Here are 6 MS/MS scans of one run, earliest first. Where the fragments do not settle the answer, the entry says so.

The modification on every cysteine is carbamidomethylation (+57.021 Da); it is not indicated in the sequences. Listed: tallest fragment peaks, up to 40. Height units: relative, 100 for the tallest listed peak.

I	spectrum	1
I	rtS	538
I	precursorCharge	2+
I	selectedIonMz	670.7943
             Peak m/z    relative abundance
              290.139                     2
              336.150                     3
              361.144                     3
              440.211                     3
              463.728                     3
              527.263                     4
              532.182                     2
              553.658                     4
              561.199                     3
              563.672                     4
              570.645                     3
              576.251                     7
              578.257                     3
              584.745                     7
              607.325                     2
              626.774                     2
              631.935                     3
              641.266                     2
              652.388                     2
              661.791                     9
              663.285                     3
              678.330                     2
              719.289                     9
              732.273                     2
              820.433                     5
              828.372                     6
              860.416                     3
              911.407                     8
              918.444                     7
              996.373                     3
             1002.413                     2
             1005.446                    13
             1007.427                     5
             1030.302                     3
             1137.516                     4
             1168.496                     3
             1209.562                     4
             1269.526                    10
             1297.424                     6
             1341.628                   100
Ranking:
#1 ATYSQDAEEAQK | speculative
Peak annotations: 1005.446 y9, 1168.496 y10, 336.150 b3, 576.251 y10-NH3^2+, 626.774 y11-NH3^2+, 719.289 b7-H2O, 661.791 prec-H2O^2+

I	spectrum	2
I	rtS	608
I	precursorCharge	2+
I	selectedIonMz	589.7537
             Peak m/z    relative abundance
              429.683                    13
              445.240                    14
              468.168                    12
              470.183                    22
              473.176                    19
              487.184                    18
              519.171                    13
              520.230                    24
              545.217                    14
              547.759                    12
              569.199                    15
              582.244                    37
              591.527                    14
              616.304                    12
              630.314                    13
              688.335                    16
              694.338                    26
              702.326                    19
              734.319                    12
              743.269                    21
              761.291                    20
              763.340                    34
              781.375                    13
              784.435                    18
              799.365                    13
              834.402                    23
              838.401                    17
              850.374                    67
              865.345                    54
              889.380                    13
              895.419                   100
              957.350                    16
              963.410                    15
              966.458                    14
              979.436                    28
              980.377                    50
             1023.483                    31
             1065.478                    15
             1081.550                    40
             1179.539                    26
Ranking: no reliable match

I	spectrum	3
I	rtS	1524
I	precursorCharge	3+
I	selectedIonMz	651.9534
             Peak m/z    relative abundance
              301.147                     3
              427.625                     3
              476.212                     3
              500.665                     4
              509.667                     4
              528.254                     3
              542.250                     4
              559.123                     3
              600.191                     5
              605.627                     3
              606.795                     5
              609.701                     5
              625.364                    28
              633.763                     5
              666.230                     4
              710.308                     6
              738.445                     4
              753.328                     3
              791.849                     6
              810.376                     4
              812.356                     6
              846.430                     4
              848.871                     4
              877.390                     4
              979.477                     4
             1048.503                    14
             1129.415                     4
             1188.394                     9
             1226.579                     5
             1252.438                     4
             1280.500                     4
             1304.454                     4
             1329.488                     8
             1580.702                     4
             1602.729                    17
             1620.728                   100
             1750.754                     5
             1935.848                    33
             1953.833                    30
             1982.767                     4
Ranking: not identified

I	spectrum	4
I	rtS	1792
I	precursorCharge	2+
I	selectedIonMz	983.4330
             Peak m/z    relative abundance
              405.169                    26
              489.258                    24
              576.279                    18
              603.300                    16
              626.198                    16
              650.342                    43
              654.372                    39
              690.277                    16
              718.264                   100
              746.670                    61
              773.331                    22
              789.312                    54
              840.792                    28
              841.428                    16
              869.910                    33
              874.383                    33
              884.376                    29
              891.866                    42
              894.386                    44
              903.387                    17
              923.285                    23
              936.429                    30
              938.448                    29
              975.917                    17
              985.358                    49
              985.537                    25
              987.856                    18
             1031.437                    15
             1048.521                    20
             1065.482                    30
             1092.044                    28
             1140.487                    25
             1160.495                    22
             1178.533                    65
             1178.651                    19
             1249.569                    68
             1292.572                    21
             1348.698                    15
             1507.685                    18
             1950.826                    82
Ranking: none found

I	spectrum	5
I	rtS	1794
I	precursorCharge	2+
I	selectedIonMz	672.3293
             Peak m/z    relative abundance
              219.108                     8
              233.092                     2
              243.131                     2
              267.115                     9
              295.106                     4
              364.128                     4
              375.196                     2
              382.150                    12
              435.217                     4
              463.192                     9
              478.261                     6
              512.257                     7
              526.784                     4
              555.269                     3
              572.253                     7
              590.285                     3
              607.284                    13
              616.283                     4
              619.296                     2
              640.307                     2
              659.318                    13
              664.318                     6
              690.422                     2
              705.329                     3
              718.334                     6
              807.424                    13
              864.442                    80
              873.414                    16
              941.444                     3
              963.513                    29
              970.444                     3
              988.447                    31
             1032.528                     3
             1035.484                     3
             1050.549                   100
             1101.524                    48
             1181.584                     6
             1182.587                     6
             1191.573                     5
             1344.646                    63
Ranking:
#1 LEIDDVFHAER | good
Formula: C59H90N16O20; Precursor error: -5.7 ppm; Backbone bonds with an ion: 6 of 10
Peak annotations: 375.196 y3, 512.257 y4, 659.318 y5, 873.414 y7, 988.447 y8, 1101.524 y9, 243.131 b2, 970.444 y8-H2O, 607.284 y10-NH3^2+
Probably mixed in: YMSVGSLEMTVK [z=2] - 807.424 y7, 864.442 y8, 963.513 y9, 1050.549 y10, 1181.584 y11

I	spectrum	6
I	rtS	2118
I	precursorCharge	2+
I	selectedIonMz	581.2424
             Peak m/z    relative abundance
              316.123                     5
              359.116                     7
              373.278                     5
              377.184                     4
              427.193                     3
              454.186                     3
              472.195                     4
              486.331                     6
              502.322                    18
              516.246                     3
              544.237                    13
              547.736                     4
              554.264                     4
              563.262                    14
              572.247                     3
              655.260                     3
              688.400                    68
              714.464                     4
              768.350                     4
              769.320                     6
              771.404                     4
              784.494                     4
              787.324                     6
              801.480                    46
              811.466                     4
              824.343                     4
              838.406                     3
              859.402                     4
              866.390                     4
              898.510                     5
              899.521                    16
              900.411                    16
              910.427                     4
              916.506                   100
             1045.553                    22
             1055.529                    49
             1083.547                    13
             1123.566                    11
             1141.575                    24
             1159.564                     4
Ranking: unidentified
Some peaks fit a peptide that may have been co-isolated: NEDLWEIIK [z=2] - 373.278 y3, 502.322 y4, 688.400 y5, 787.324 b6, 900.411 b7, 1045.553 y8

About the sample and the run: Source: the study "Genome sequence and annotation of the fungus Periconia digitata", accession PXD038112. Sample species: Periconia digitata. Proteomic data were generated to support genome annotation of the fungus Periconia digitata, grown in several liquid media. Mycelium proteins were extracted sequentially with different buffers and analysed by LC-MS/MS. Sample details: strain: Y3 (CNCM I-4278); material: mycelium. Proteolysis was carried out with trypsin. Instrument = timsTOF Pro.